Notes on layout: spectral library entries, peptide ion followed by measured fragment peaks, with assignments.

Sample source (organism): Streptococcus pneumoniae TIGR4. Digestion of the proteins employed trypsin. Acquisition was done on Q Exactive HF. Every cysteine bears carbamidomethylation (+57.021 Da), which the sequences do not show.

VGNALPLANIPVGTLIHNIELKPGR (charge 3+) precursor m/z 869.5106
```text
- 183.1447,18%
- 185.1430,7%
- 186.0880,11% NA internal
- 198.0958,4%
- 200.1404,4%
- 211.1462,18% LP internal
- 225.1492,6%
- 237.1218,4%
- 243.1083,30% GNA internal
- 254.1497,6% PVG internal
- 271.1391,24% b3
- 282.1827,17% ALP internal
- 297.1552,11%
- 299.1707,11% NAL internal
- 311.1715,24%
- 312.1699,5% y3-NH3
- 314.1822,16% a4
- 328.1985,8%
- 329.1935,31% y3
- 339.1832,15%
- 342.1773,32% b4
- 351.2033,7%
- 356.1933,16% GNAL internal
- 368.2307,7%
- 379.1974,8%
- 382.2443,4%
- 396.2244,60% NALP internal
- 410.2399,31%
- 427.2670,14% a5
- 438.2356,10% b5-NH3
- 450.2685,3%
- 455.2617,11% b5
- 457.2890,9% y4
- 464.2858,7%
- 468.2812,4% ELKP internal
- 481.3130,25%
- 492.2823,8%
- 509.3088,29% PLANI internal
- 570.3715,10% y5
- 581.3669,4% PVGTLI internal
- 699.4159,8% y6
- 718.4213,3% b8-H2O
- 812.5002,6% y7
- 813.4851,5% y15-H2O++
- 813.9758,3% y15-NH3++
- 822.4787,29% y15++
- 879.0352,4% y16++
- 879.5206,4%
- 926.5475,12% y8
- 971.5581,4% y18++
- 1063.6028,22% y9
- 1068.1157,4% y20-NH3++
- 1076.6211,15% y20++
- 1176.6992,12% y10
- 1177.6714,7%
- 1289.7711,5% y11
- 1315.7708,5%
- 1316.7917,3%
- 1390.8292,4% y12
- 1447.8304,13% y13
- 1546.8995,6% y14
- 1625.9266,4% y15-H2O
- 1626.9243,8% y15-NH3
- 1643.9435,100% y15
```
Conf.: very strong